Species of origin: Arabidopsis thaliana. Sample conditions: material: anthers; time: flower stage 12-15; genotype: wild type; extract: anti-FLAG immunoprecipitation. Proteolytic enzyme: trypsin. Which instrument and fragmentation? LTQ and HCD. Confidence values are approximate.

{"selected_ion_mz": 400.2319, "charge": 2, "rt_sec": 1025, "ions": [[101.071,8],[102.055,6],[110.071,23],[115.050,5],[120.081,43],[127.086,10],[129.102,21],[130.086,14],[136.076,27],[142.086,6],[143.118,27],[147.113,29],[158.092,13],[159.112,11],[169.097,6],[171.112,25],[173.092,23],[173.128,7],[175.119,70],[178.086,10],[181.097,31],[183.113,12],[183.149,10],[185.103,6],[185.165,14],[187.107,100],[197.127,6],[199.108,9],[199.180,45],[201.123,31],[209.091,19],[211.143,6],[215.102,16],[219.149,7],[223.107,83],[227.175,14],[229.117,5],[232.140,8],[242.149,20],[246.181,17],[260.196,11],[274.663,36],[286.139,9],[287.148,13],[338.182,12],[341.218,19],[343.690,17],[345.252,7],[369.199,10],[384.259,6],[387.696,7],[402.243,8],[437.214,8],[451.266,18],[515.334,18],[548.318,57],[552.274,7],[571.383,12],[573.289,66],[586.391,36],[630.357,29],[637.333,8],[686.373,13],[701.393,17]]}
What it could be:
* LLGFHGR (60%)
* IIGFHGR (30%)
Mass alone cannot separate the I and L versions.
Precursor neutral mass: 798.449 Da
Fragment ions, assuming the first:
175.119  y1
232.140  y2
369.199  y3
573.289  y5
287.148  y5²⁺
686.373  y6
343.690  y6²⁺
227.175  b2
158.092  y1-NH3
199.180  a2
110.071  imm H
120.081  imm F